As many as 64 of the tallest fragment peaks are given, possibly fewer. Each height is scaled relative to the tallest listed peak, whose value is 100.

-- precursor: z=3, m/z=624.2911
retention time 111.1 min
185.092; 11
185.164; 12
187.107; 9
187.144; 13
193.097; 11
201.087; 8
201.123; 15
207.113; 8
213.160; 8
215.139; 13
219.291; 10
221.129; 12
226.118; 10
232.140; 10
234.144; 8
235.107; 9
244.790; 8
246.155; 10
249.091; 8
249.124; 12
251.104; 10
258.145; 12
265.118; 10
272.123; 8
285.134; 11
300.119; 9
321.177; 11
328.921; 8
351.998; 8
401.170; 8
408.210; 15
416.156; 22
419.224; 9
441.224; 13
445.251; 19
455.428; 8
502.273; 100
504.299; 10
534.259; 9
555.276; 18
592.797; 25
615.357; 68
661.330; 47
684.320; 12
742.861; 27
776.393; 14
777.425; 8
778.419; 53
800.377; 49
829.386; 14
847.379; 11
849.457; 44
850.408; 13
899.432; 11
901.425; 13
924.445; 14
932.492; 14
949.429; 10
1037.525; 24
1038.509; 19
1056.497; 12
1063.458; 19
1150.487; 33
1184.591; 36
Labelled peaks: y2-H2O at 258.145, b3 at 272.123, internal-DYH at 416.156, y4-H2O at 534.259, y9++ at 592.797, y10++ at 661.330, y11++ at 742.861, y12++ at 800.377, y7 at 924.445, y8 at 1037.525, y9 at 1184.591
Peptide: DGVDYHFLSREEFEK (confidence 0.90)
PTMs: none
Chemical formula: C84H119N21O28
Calculated monoisotopic mass: 1869.8533 Da
Precursor mass error: -1.0 ppm
Backbone bonds with an ion: 6 of 14
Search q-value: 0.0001
From protein: Guanylate kinase (gmk, Q8KFS5)
Protein's organism: Chlorobaculum tepidum
Order taken from the database: D1-V3, S9-K15
Probable co-eluting peptide: GYKLENATM[Oxidation]AYLGQAAR, charge 3, m/z 624.98; its peaks: y2 at 246.155, y4 at 445.251, y5 at 502.273, y6 at 615.357, b7 at 776.393, y7 at 778.419, y8 at 849.457

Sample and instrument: organism=Chlorobaculum tepidum TLS. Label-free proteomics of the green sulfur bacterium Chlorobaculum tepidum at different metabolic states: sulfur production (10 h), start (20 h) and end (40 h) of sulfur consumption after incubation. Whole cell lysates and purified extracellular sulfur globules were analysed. Sample details: material: whole cell lysate; time: 20 hours post incubation. Digestion was done with trypsin. These are HCD spectra.